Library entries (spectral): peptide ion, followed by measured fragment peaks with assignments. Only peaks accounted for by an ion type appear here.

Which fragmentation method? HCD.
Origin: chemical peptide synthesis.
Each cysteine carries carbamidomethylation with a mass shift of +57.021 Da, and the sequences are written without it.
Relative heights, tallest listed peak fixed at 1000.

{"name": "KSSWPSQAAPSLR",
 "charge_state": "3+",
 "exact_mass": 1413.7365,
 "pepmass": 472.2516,
 "mz": [159.09,175.12,185.09,236.65,272.17,293.65,295.14,313.15,328.16,337.17,362.71,363.20,371.71,375.24,384.19,392.19,401.20,427.71,428.20,436.72,455.22,463.23,466.25,489.24,543.32,614.36,655.32,673.33,725.40,742.42,801.39,872.42,943.46],
 "int": [58,33,31,633,192,110,67,73,80,94,116,36,76,75,91,510,262,184,110,1000,229,258,250,451,546,780,168,175,43,131,385,481,128],
 "ann": ["W immonium","y1","int. PS","y4++","y5++","b5++","int. PSQ-H2O","int. PSQ","b6-H2O++","b6++","y7-H2O++","y7-NH3++","y7++","y3","int. PSQA","b7-H2O++","b7++","b8-H2O++","b8-NH3++","b8++","int. PSQAA","b9-H2O++","parent-H2O+++","b4","y5","y6","b6-H2O","b6","y7-NH3","y7","b7","b8","b9"]}
Estimated confidence: 0.99

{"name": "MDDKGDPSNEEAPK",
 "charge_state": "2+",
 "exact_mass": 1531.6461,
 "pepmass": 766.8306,
 "mz": [104.05,129.10,147.11,219.08,226.15,244.13,244.17,301.15,315.20,362.10,416.18,444.25,490.20,547.21,586.28,628.26,643.80,662.24,687.32,701.30,757.83,758.32,871.42,986.44,1025.45,1043.46,1289.50],
 "int": [70,377,117,55,154,185,679,70,188,110,157,60,104,85,186,121,227,484,56,87,87,108,1000,127,51,561,155],
 "ann": ["M immonium","y1-H2O","y1","a2","y2-H2O","int. DK","y2","int. DKG","y3","b3","int. DDKG","y4","b4","b5","y11++","int. PSNEEA","y12++","b6","y6","y13++","parent-H2O++","parent-NH3++","y8","y9","y10-H2O","y10","b12"]}
Estimated confidence: 0.99

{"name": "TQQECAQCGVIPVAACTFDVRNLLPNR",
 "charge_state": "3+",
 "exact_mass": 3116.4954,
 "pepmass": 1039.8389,
 "mz": [230.11,358.17,386.21,487.21,491.30,647.24,700.27,718.28,752.89,753.39,788.40,823.93,846.33,921.99,922.49,978.53,981.58,1028.08,1034.17,1056.57,1057.07,1136.60,1162.45,1192.11,1192.61,1200.63,1236.16,1275.55,1316.15,1380.68,1444.72],
 "int": [194,140,35,133,55,61,36,68,39,45,54,86,91,686,1000,255,45,38,172,267,451,274,64,45,82,142,96,98,83,46,47],
 "ann": ["b2","b3","y3","b4","y8++","b5","b6-H2O","b6","y12++","y12++ 13C","y13++","y14++","b7","y16++","y16++ 13C","y17++","y8","y18++","parent-NH3+++","y19++","y19++ 13C","y20++","b10","y21-NH3++","y21-NH3++ 13C","y21++","y22++","b11","y23++","y24++","y25++"]}
Estimated confidence: 0.99